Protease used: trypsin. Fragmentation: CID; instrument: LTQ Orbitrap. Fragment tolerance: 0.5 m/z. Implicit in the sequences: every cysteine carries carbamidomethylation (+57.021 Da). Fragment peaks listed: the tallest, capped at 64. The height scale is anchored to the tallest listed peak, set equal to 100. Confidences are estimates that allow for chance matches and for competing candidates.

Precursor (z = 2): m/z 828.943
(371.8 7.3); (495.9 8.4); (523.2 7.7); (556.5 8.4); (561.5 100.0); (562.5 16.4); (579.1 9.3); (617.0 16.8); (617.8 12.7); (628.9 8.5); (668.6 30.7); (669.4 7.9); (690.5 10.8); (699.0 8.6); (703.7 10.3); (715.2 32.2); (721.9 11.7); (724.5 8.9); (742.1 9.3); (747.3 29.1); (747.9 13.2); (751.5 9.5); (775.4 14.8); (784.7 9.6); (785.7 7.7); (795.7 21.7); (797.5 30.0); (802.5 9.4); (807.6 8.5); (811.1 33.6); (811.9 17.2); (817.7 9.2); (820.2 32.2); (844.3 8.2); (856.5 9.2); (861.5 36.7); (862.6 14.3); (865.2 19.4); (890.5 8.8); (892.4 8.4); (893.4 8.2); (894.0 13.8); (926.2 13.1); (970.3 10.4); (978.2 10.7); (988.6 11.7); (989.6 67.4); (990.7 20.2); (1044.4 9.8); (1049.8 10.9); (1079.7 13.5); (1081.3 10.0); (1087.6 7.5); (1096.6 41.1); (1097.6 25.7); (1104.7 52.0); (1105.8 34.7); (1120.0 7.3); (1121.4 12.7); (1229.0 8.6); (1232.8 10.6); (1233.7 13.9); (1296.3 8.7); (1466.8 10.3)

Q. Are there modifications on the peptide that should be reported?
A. Yes. To report: cyclisation to pyroglutamate on the N-terminus.

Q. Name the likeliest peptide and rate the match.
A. [Gln->pyro-Glu]-QVTLKDKNGEPFAAR - 99%

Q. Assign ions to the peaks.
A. 561.5 is y5, 562.5 is y5 isotope, 617.0 is y11++, 668.6 is b6, 669.4 is b6 isotope, 690.5 is y6, 742.1 is b14++, 820.2 is prec-H2O++, 861.5 is y8, 862.6 is y8 isotope, 989.6 is y9, 990.7 is y9 isotope, 1079.7 is b10-NH3, 1087.6 is y10-NH3, 1096.6 is b10, 1097.6 is b10 isotope, 1104.7 is y10, 1105.8 is y10 isotope, 1232.8 is y11

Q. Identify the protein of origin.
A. Phytase-like domain-containing protein (A4A59_30130, A0A154IB17, Rhizobium leguminosarum), residues 118 to 132; the same sequence is also encoded elsewhere (other genes: 5).

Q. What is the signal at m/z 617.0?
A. The peak at m/z 617.0 is assigned to y11++, which represents the last 11 residues (KDKNGEPFAAR), charge 2+.

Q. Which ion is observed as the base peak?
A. m/z: 561.5 | Ion: y5 | Description: the last 5 residues (PFAAR), charge 1+